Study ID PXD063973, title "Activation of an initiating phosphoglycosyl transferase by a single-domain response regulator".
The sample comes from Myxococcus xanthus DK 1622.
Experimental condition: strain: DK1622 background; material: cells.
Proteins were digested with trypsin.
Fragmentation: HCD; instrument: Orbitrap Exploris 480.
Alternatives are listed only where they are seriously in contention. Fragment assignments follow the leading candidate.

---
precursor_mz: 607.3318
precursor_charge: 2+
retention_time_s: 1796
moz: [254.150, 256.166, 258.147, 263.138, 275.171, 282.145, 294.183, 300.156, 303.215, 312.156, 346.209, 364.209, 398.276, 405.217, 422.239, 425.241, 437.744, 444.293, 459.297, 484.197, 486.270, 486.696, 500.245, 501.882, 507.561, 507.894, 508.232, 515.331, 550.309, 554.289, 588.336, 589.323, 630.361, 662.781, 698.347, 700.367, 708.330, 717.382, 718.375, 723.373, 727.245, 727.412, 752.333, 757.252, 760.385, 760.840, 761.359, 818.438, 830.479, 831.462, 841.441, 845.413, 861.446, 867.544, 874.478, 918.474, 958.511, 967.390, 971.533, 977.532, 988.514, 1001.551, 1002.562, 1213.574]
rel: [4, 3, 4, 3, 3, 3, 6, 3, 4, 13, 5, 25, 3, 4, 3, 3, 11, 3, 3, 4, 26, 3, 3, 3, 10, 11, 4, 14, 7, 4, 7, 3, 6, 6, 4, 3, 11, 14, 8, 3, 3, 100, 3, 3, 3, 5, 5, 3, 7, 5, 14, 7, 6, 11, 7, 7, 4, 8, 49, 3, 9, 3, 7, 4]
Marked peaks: 300.156 is internal DAL | 364.209 is y7 2+ | 437.744 is y8 2+ | 444.293 is y4 | 486.270 is y9 2+ | 515.331 is y5 | 630.361 is y6 | 727.412 is y7 | 874.478 is y8 | 971.533 is y9
Peptide call: IEPFPDALVGR
Reliability: very strong, 99%
Runners-up: n/a
Molecular formula: C56H88N14O16
Monoisotopic mass: 1212.6503 Da
Mass error: -1.0 ppm
Backbone bonds with an ion: 6 of 10
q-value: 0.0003
From protein: FAD-binding FR-type domain-containing protein (MXAN_5336, Q1D1I7)
Protein positions: 489-499
Taxon: Myxococcus xanthus
Order taken from the database: I1-E2, L8-R11